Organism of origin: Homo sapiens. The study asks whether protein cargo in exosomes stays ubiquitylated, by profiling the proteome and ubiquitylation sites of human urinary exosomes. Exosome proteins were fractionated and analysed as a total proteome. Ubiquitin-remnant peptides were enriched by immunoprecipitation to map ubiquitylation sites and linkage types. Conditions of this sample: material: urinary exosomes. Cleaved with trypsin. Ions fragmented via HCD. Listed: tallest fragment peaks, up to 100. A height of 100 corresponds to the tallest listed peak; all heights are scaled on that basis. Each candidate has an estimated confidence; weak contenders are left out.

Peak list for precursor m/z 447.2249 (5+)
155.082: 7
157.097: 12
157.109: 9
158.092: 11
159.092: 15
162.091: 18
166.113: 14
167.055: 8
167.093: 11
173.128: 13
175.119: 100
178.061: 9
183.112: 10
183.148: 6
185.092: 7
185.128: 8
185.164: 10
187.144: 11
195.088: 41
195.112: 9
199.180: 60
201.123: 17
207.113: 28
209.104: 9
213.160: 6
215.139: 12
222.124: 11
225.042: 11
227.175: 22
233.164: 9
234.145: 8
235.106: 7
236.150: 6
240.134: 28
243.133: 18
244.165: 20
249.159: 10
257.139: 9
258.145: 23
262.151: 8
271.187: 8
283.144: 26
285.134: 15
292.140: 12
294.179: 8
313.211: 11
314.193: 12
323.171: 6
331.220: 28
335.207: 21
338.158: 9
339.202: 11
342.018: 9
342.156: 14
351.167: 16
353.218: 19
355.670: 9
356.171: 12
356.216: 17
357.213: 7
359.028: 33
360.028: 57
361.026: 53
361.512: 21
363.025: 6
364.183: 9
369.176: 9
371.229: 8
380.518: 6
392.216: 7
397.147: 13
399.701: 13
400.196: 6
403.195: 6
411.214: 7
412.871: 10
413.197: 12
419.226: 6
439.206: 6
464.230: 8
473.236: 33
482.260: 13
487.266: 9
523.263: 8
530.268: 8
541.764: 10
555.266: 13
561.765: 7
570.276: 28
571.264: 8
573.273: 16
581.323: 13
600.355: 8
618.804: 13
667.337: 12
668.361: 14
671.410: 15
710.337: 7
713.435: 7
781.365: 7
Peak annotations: 157.109 = y1-H2O; 158.092 = y1-NH3; 166.113 = y2 2+; 175.119 = y1; 240.134 = b2-H2O; 258.145 = b2; 292.140 = int. PGH; 313.211 = y2-H2O; 314.193 = y2-NH3; 331.220 = y2; 342.156 = int. GHF; 353.218 = b3-H2O; 355.670 = y6-NH3 2+; 356.171 = int. HFA; 361.512 = y9 3+; 364.183 = y6 2+; 371.229 = b3; 380.518 = y10 3+; 397.147 = int. HGSD; 399.701 = y7 2+; 412.871 = y11 3+; 439.206 = int. PGHF; 464.230 = y8-H2O 2+; 473.236 = y8 2+; 482.260 = b4-H2O; 541.764 = y9 2+; 561.765 = y10-NH3 2+; 570.276 = y10 2+; 573.273 = y5-NH3; 581.323 = b5-H2O; 618.804 = y11 2+; 710.337 = y6-NH3; 781.365 = y7-NH3
Possible peptides:
#1 EKLEVYFSPGHFAHGSDRR (confidence 99%)
Elemental formula: C100H146N30O29
Monoisotopic mass: 2231.0872 Da
Error: +0.4 ppm
Bond coverage: 10 of 18
Species: Homo sapiens